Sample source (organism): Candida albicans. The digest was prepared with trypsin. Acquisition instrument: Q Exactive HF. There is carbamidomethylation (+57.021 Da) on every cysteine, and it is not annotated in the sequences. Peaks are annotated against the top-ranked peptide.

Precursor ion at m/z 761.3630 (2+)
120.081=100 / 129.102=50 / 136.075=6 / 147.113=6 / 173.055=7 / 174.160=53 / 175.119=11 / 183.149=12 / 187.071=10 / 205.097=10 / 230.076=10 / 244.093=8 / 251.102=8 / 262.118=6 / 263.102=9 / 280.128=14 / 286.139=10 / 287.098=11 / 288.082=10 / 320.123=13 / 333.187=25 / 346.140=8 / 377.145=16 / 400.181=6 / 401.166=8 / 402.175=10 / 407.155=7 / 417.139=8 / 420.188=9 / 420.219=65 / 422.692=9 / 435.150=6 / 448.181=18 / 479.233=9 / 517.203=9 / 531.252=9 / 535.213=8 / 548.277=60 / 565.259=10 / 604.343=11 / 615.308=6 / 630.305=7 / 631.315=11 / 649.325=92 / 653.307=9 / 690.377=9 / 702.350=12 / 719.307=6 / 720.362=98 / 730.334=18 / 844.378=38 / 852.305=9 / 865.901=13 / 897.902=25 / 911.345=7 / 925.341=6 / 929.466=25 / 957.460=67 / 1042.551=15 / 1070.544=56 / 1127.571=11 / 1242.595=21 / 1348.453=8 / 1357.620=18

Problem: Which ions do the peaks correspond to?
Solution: 120.081 = immonium F | 262.118 = y2-H2O | 263.102 = y2-NH3 | 280.128 = y2 | 286.139 = internal-LGD | 287.098 = internal-GDN | 377.145 = y3-H2O | 400.181 = internal-LGDN | 422.692 = b7++ | 435.150 = y4-NH3 | 479.233 = b8++ | 565.259 = y5 | 615.308 = b5 | 730.334 = b6 | 844.378 = b7 | 929.466 = a8 | 957.460 = b8 | 1042.551 = a9 | 1070.544 = b9 | 1127.571 = b10 | 1242.595 = b11

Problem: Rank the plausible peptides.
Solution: IRESEDNILGDNF
Estimated probability: 99%

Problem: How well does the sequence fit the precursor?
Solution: Computed m/z 761.3626, giving +0.5 ppm error.

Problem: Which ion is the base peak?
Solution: m/z 120.081 is due to immonium F, that is, the immonium ion of phenylalanine.

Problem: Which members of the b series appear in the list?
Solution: b5, b6, b7, b8, b9, b10 and b11.